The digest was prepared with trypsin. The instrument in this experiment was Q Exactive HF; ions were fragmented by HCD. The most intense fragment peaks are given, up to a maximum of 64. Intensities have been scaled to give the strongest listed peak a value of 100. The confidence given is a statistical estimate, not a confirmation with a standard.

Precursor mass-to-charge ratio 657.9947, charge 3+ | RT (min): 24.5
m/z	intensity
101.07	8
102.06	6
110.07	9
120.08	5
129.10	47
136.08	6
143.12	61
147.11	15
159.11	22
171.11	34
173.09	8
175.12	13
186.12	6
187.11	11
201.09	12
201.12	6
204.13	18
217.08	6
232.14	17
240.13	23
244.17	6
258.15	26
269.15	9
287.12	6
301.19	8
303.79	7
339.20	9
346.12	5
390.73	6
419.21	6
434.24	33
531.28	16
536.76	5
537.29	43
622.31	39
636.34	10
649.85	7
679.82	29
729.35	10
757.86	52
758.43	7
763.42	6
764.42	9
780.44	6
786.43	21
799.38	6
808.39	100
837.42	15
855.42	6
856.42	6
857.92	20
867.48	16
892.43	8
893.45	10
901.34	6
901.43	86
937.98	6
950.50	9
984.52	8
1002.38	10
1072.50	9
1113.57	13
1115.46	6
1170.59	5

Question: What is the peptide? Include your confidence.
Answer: AVSVTGVDSSSDSPPSARPR
Est. probability: 99%
Not ruled out: nothing close

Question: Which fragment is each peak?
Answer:
- a2, 143.12
- internal VS-CO, 159.11
- b2, 171.11
- y1, 175.12
- internal VS, 187.11
- internal VT, 201.12
- b3-H2O, 240.13
- b3, 258.15
- b4-H2O, 339.20
- y7++, 390.73
- y8++, 434.24
- y12++, 622.31
- y13++, 679.82
- y14++, 729.35
- y15++, 757.86
- y7-NH3, 763.42
- y7, 780.44
- y16-H2O++, 799.38
- y16++, 808.39
- y17++, 857.92
- y8, 867.48
- y18-H2O++, 892.43
- y18++, 901.43

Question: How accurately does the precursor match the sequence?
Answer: Calculation gives m/z 657.9959, hence an error of -1.8 ppm.

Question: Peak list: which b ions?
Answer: b2 and b3.